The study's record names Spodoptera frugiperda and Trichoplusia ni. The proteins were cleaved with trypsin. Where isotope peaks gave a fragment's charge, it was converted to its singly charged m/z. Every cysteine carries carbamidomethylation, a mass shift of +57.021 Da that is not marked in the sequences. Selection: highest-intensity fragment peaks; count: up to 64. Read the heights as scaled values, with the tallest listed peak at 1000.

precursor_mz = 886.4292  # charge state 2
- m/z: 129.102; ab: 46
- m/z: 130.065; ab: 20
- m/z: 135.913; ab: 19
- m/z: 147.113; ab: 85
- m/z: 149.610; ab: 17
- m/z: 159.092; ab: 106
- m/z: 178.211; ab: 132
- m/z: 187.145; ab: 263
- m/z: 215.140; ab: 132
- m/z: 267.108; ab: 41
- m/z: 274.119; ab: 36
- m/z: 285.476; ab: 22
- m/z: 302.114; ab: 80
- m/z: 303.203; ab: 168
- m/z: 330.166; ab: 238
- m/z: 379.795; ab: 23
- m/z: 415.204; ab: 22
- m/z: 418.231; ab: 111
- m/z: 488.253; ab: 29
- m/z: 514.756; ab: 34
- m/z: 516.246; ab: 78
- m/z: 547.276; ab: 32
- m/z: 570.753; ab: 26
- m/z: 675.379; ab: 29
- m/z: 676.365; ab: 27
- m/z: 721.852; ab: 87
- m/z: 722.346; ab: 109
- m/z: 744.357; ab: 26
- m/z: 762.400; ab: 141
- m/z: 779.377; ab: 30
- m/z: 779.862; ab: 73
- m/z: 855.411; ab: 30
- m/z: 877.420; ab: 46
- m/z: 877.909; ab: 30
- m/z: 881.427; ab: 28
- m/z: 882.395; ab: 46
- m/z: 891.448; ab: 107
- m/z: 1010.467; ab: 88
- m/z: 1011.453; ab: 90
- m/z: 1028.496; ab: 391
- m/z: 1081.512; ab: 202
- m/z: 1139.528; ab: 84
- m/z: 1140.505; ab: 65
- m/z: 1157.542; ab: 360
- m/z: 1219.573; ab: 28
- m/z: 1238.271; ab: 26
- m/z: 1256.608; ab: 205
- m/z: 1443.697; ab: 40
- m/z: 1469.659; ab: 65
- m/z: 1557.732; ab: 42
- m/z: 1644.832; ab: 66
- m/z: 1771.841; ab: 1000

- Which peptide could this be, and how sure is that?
  TLDWVEHESKEDGVK
Match probability: 0.99

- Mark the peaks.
  y1 = 147.11, y3 = 303.20, y4 = 418.23, y5 = 547.28, y6 = 675.38, y7 = 762.40, y8 = 891.45, y9 = 1028.50, y9++ = 514.76, y10 = 1157.54, y11 = 1256.61, y12++ = 721.85, y13 = 1557.73, y13++ = 779.38, b2 = 215.14, b3 = 330.17, b4 = 516.25, b6 = 744.36, b7 = 881.43, b8 = 1010.47, b12 = 1469.66, y1-H2O = 129.10, y10-H2O = 1139.53, y10-NH3 = 1140.51, y10-NH3++ = 570.75, a2 = 187.15, a4 = 488.25, precursor-H2O++ = 877.42, precursor-NH3++ = 877.91, internal EH = 267.11, internal DW-CO = 274.12, internal DW = 302.11, immonium W = 159.09

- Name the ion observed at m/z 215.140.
  m/z 215.140 is identified as b2, representing the first 2 residues (TL), charge 1+.

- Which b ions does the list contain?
  b2, b3, b4, b6, b7, b8 and b12.

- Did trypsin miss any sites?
  1, located after K10.